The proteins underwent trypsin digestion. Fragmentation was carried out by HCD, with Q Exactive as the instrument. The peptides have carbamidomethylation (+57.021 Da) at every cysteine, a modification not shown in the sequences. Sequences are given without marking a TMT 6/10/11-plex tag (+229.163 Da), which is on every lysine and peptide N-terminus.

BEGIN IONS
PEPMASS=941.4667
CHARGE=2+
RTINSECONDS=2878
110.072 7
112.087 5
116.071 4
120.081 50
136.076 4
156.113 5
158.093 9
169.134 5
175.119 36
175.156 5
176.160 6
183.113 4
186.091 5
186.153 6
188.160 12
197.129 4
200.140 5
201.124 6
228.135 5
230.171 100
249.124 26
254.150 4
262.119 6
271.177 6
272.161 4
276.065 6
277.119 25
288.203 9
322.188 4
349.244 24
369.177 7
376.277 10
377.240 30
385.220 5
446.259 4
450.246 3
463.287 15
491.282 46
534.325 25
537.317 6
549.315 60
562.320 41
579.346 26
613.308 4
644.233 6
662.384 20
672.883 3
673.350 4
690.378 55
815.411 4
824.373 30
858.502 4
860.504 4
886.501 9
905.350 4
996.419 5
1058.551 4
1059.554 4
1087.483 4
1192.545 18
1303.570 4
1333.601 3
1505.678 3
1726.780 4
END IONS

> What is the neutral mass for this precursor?
Neutral mass: 1880.919 Da; formula: (m/z − 1.00728) × 2.

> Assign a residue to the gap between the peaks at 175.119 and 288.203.
Delta = 113.084; match: leucine or isoleucine (L/I) (residue mass 113.084).

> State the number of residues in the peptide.
Its length is 14 residues.

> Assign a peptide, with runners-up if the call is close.
FNAQPVGDCDFNIR
Match confidence: 0.90
Runners-up: n/a

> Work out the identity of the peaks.
175.119 -> y1, 288.203 -> y2, 549.315 -> y4, 824.373 -> y6, 996.419 -> y8, 1192.545 -> y10, 1505.678 -> y13, 377.240 -> b1, 491.282 -> b2, 562.320 -> b3, 690.378 -> b4, 886.501 -> b6, 1058.551 -> b8, 1333.601 -> b10, 158.093 -> y1-NH3, 271.177 -> y2-NH3, 385.220 -> y3-NH3, 1303.570 -> y11-NH3, 673.350 -> b4-NH3, 349.244 -> a1, 463.287 -> a2, 534.325 -> a3, 662.384 -> a4, 858.502 -> a6, 169.134 -> PV-CO internal, 197.129 -> PV internal, 200.140 -> NI-CO internal, 228.135 -> NI internal, 254.150 -> PVG internal, 262.119 -> FN internal, 276.065 -> DC internal, 369.177 -> PVGD internal, 644.233 -> PVGDCD internal, 112.087 -> immonium R-NH3, 120.081 -> immonium F, 230.171 -> cleaved tag, 1059.554 -> b8 M+1